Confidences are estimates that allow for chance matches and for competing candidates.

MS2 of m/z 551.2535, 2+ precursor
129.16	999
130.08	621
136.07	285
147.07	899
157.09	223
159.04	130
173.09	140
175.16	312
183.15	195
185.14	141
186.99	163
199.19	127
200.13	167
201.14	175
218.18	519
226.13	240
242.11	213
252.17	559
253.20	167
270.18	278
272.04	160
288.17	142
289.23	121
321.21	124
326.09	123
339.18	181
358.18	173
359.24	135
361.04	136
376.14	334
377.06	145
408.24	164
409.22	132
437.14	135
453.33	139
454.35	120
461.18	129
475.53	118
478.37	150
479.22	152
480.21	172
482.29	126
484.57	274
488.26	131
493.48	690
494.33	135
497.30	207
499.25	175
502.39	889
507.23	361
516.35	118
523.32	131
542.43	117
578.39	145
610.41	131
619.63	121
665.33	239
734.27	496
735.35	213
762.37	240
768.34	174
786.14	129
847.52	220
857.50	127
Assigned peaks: 147.07 = y1 +K, 507.23 = y4 +SLC(cam), 578.39 = y5 +A, 665.33 = y6 +S, 270.18 = b2 +(ac)-KV, 437.14 = b3 +S(ph), 129.16 = y1-H2O, 734.27 = y7-H3PO4, 252.17 = b2-H2O, 339.18 = b3-H3PO4, 497.30 = b5-H3PO4, 857.50 = b8-H3PO4, 242.11 = a2, 502.39 = p-H3PO4^2+, 542.43 = p-H2O^2+, 735.35 = y7-H3PO4 13C
Potential peptides:
* (ac)-KVS(ph)SASLC(cam)K, highly likely, 90%
Modifications: acetylation on the N-terminus, phosphorylation on S3 and carbamidomethylation on C8
Chemical formula: C42H77N12O18PS
Error: -1.1 ppm
Measured neutral mass: 1100.492 Da
Order not shown by the fragments: K1-V2, S6-C8

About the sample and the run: The sample analysed here came from Mus musculus. The data come from Orbitrap Fusion Lumos. Fragment tolerance: 0.5 m/z.